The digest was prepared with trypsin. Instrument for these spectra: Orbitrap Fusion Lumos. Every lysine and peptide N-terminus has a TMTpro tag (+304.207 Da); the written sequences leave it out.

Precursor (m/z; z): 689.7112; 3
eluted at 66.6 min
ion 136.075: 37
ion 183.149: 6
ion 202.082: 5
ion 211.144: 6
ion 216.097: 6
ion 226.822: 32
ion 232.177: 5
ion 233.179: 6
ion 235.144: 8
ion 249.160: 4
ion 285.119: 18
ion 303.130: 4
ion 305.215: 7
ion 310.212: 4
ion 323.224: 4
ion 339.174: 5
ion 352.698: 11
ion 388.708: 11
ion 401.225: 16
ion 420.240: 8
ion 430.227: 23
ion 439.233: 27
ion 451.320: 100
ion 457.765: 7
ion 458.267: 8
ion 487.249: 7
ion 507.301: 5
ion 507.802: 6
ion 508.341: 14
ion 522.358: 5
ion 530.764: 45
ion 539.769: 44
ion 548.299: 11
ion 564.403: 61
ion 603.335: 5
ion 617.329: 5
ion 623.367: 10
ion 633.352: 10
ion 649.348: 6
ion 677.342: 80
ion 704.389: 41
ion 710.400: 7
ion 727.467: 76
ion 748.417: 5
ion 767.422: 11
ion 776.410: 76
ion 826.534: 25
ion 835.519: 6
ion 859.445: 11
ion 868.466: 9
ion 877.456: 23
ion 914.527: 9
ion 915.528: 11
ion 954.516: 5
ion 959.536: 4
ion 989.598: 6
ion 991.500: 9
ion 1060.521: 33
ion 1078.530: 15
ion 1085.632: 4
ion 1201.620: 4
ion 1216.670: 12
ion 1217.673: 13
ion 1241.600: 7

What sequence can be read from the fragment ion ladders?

For precursor m/z 689.7112 and charge 3+: neutral mass 2066.112 Da.

The y series is read from the C-terminus and starts from water plus a proton (19.018):
y1 451.320: +432.302 = K(+304.21)
y2 564.403: +113.083 = L/I
y3 727.467: +163.064 = Y
y4 826.534: +99.067 = V
y5 989.598: +163.064 = Y
What remains between the final y ion and the whole peptide (MH+)? 1077.52 = a stretch of undetermined residues

The b ions, taken from the N-terminus, build up from a proton (1.007):
b1 420.240: +419.233 = D with the terminal +304.21
b? 548.299: +128.059 = a gap consistent with Q, or A + G
b? 677.342: +129.043 = E
b? 776.410: +99.068 = V
b? 877.456: +101.046 = T
b? 991.500: +114.044 = N
b? 1078.530: +87.030 = S
b? 1241.600: +163.070 = Y

That gives D{128.059}EVTNSYVYLK; these steps do not settle the rest. Mass does not tell L from I, so L stands for either.

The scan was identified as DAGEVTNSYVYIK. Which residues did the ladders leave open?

The gap of 128.059 is AG, calculated 128.059.
Total: 2066.118 Da calculated, 2066.112 Da from the precursor.

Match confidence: very high
Annotation: 136.075 [immonium Y]; 202.082 [NS internal]; 216.097 [TN internal]; 285.119 [TNS-H2O internal]; 303.130 [TNS internal]; 305.215 [intact tag]; 420.240 [b1]; 451.320 [y1]; 548.299 [b3]; 564.403 [y2]; 649.348 [a4]; 677.342 [b4]; 727.467 [y3]; 748.417 [a5]; 776.410 [b5]; 826.534 [y4]; 859.445 [b6-H2O]; 877.456 [b6]; 989.598 [y5]; 991.500 [b7]; 1060.521 [b8-H2O]; 1078.530 [b8]; 1241.600 [b9]